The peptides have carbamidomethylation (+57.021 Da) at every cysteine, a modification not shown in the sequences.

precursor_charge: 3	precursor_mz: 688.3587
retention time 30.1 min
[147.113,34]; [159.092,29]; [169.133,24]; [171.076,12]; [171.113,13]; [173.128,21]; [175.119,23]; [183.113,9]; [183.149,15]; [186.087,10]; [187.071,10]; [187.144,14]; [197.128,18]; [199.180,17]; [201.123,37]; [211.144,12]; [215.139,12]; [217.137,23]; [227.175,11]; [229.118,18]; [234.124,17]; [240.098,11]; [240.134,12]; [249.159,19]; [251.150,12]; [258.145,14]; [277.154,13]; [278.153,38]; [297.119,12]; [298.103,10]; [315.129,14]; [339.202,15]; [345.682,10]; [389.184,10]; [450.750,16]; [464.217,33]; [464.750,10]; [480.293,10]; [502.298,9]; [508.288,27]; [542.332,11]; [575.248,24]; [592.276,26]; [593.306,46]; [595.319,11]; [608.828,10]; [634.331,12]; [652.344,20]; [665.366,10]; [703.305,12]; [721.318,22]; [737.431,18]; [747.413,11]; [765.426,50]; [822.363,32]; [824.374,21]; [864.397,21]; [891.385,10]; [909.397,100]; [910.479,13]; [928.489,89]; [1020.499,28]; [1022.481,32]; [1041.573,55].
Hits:
#1 GSILHSGIYLLSTEQGEMK 0.99
Formula: C90H147N23O30S
Error: +6.7 ppm
Intensity explained: 68%
Bonds covered: 14 of 18
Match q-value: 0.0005
Neutral mass: 2062.054 Da
Stretches of unproven order: G1-I3, L4-H5, G16-E17
Peak assignments: 147.113: y1, 171.113: internal GI, 173.128: internal SI-CO, 183.113: internal SI-H2O, 186.087: internal QG, 187.071: internal GE, 199.180: internal IL-CO, 201.123: internal SI, 227.175: internal IL, 240.134: b3-H2O, 249.159: internal IY-CO, 251.150: internal LH, 258.145: b3, 277.154: internal IY, 278.153: y2, 297.119: internal EQG-H2O, 315.129: internal EQG, 389.184: y3-H2O, 464.217: y4, 464.750: b9²⁺, 480.293: a5, 508.288: b5, 575.248: y5-NH3, 592.276: y5, 595.319: b6, 634.331: b7-H2O, 652.344: b7, 703.305: y6-H2O, 721.318: y6, 737.431: a8, 747.413: b8-H2O, 765.426: b8, 822.363: y7, 891.385: y8-H2O, 909.397: y8, 910.479: b9-H2O, 928.489: b9, 1022.481: y9, 1041.573: b10

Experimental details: Proteolytic enzyme: trypsin. The mass spectrometer used was Q Exactive, with HCD as the fragmentation method.